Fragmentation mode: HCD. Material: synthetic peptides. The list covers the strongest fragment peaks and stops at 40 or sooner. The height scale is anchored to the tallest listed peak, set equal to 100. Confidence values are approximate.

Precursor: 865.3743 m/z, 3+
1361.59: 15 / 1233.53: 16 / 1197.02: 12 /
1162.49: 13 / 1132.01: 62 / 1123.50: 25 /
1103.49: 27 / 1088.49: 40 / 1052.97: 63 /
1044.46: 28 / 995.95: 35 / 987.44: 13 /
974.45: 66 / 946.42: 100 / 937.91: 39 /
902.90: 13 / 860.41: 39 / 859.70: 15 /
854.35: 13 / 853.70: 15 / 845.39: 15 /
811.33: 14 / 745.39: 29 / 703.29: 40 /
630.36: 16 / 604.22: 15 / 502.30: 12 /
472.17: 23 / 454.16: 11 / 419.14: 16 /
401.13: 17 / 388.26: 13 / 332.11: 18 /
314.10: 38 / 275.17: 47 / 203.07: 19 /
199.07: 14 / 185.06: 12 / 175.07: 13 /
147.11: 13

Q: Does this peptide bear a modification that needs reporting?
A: None to report.

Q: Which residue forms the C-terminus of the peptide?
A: K, lysine.

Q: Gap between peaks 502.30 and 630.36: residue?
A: A difference of 128.06 is observed; it matches glutamine (Q), residue mass 128.06.

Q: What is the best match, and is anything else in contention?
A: DSESANVSDKEAGSNENDDQNLGAK 0.99

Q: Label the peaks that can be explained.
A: {"946.42": "y18^2", "974.45": "y9", "1052.97": "y20^2", "1132.01": "y22^2", "275.17": "y3", "703.29": "b7", "1088.49": "y21^2", "860.41": "y8", "937.91": "y18-17^2", "314.10": "b3-18", "995.95": "y19^2", "745.39": "y7", "1044.46": "y20-17^2", "1103.49": "y10", "1123.50": "y22-17^2", "472.17": "b5-18", "203.07": "b2", "332.11": "b3", "401.13": "b4-18", "1233.53": "b12", "630.36": "y6", "419.14": "b4", "1361.59": "y13", "604.22": "b6", "845.39": "y16^2", "859.70": "parent-17^3", "388.26": "y4", "987.44": "y19-17^2", "902.90": "y17^2", "1162.49": "b11", "175.07": "a2", "147.11": "y1", "502.30": "y5", "185.06": "b2-18"}

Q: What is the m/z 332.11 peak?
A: Peak at m/z 332.11, assigned b3: the first 3 residues (DSE), charge 1+.

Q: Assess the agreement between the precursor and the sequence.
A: 0.0 ppm, based on a calculated m/z of 865.3743.